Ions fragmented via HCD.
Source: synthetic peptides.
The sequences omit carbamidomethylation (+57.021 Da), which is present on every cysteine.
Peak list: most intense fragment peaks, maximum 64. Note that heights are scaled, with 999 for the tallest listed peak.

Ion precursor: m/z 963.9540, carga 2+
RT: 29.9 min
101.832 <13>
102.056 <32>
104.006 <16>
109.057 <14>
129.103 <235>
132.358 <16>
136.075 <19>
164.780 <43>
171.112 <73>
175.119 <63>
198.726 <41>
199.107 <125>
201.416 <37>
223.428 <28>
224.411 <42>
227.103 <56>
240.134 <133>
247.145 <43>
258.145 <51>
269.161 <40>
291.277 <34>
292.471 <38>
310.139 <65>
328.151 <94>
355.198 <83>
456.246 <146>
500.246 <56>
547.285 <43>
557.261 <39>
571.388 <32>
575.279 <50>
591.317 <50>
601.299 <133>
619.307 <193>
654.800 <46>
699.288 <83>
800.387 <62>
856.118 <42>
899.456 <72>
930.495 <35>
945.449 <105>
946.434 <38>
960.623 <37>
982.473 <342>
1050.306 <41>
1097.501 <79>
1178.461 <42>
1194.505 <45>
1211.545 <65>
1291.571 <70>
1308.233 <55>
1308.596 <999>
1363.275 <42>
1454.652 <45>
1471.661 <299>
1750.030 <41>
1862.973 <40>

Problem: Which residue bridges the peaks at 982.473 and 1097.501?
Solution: A residue mass of 115.027, that of aspartate (D), matches the observed gap of 115.028.

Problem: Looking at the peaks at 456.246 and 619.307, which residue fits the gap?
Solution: Observed 163.061, residue mass 163.063, matched to tyrosine (Y).

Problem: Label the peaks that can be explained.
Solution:
* 175.12 = y1 +R
* 699.29 = y5
* 982.47 = y8 +GLI
* 1097.50 = y9 +D
* 1211.55 = y10 +N
* 1308.60 = y11 +P
* 654.80 = y11++
* 1471.66 = y12 +Y
* 800.39 = y13++ +K
* 199.11 = b2 +TP
* 328.15 = b3 +E
* 456.25 = b4 +K
* 619.31 = b5 +Y
* 1194.51 = y10-NH3
* 1291.57 = y11-NH3
* 310.14 = b3-H2O
* 601.30 = b5-H2O
* 171.11 = a2
* 591.32 = a5
* 227.10 = int(PE)
* 240.13 = int(EK-H2O)
* 258.15 = int(EK)
* 355.20 = int(PEK)
* 102.06 = immonium E
* 136.08 = immonium Y

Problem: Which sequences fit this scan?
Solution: {"TPEKYPNDGLISNYCR": "99%"}

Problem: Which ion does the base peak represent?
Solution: The m/z 1308.596 peak is y11, meaning the last 11 residues (PNDGLISNYCR), charge 1+.

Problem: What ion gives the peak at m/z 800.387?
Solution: That's y13++ at m/z 800.387, in other words the last 13 residues (KYPNDGLISNYCR), charge 2+.